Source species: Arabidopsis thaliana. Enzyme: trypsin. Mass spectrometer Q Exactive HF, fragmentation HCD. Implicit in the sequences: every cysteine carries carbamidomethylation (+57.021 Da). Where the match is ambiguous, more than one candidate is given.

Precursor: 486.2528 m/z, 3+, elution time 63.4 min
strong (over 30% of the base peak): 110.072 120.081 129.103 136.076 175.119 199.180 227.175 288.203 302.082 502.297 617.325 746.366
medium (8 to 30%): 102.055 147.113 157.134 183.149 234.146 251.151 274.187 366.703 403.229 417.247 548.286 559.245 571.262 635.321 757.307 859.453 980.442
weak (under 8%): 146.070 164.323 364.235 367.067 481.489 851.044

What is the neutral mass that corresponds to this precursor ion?
1455.737 Da [(m/z − 1.00728) × 3].

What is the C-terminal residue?
It is arginine (R).

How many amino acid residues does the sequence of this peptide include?
Its length is 12 residues.

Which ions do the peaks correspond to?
{"a2": 199.18, "immonium H": 110.07, "y2": 288.20, "b2": 227.18, "y1": 175.12, "y5": 635.32, "internal-LH": 251.15, "y4": 548.29, "y8": 980.44, "y9++": 559.25, "y3": 417.25, "immonium E": 102.06, "internal-LLH": 364.24}

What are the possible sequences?
LLLHSEESMELR
Conf.: 99%
Could also be: none close